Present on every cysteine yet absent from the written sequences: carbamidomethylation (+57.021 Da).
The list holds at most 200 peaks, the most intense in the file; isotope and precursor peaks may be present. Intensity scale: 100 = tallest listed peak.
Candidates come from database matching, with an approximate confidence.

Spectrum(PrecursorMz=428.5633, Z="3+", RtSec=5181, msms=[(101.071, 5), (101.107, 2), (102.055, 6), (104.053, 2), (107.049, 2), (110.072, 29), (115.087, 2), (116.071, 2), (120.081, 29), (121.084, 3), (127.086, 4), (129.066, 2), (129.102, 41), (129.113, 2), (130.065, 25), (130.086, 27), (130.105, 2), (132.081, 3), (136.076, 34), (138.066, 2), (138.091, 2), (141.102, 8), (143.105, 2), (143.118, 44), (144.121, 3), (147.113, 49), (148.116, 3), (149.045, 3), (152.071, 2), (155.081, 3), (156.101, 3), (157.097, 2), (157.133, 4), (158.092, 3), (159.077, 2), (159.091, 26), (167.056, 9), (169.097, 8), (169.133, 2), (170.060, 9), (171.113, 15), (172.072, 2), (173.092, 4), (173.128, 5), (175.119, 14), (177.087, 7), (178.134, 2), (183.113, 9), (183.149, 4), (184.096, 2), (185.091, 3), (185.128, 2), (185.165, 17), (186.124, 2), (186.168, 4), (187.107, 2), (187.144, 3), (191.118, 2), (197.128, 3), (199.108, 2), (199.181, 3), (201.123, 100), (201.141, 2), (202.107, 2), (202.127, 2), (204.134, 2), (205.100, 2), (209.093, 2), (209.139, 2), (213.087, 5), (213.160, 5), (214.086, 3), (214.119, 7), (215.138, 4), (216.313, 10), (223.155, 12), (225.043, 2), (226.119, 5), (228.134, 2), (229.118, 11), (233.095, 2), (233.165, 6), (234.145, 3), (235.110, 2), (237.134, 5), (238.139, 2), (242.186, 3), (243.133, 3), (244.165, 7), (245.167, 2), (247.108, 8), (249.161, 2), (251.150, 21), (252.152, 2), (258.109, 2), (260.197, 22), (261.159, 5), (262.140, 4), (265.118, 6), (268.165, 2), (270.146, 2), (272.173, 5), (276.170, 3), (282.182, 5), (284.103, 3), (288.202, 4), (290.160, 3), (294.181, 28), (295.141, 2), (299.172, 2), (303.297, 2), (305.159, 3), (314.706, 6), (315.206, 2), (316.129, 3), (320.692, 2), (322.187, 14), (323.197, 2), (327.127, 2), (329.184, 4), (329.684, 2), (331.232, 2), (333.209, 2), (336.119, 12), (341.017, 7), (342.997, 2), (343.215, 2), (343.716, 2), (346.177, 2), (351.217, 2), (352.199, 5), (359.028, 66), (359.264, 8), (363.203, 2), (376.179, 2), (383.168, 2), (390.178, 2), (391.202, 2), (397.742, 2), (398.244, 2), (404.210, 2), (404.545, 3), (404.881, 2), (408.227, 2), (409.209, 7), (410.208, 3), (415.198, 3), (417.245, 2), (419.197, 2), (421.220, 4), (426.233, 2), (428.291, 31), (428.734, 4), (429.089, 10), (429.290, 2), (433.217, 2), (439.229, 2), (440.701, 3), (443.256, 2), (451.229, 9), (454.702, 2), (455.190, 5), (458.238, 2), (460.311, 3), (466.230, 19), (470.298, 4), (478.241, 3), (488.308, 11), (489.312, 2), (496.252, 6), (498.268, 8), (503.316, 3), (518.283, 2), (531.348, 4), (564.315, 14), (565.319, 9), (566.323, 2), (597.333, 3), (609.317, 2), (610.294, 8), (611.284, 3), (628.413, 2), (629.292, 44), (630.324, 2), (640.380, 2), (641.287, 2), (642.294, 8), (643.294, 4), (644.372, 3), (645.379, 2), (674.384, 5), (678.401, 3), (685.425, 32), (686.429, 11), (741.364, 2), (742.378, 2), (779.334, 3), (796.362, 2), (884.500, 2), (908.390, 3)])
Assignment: HLTSGNWEVIK
Chance of being right: 0.99
Molecular formula: C58H90N16O17
Monoisotopic mass: 1282.6670 Da
Precursor mass error: +0.8 ppm
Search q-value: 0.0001
From protein: Inactive dipeptidyl peptidase 10 (DPP10, Q8N608)
Organism: Homo sapiens
Observed mass: 1282.668 Da
Order not shown by the fragments: H1-L2
Labelled peaks:
147.113: y1
129.102: y1-H2O
110.072: imm(H)
130.086: y1-NH3
159.091: imm(W)
260.197: y2
251.150: b2
223.155: a2
488.308: y4
610.294: b6
359.264: y3
496.252: b5
102.055: imm(E)
674.384: y5
352.199: b3
470.298: y4-H2O
329.184: y5-NH3(2+)
421.220: b4-H2O
242.186: y2-H2O
908.390: b8-NH3
478.241: b5-H2O
415.198: internal WEV
148.116: y1 iso1
390.178: b7-NH3(2+)
252.152: b2 iso1
489.312: y4 iso1
439.229: b4
454.702: b8-NH3(2+)
329.684: y5-NH3(2+) iso1
101.107: imm(K)
Likely interfering peptide: DLYGDFK (2+), giving b2 229.118, y2 294.181, y3 409.209, y4 466.230, y5 629.292, y6 742.378

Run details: Organism(s): Homo sapiens. Sample conditions: material: brain tissue; clinical group: idiopathic Parkinson's disease. Protease: trypsin. Fragment spectra were generated by HCD and measured on Q Exactive HF.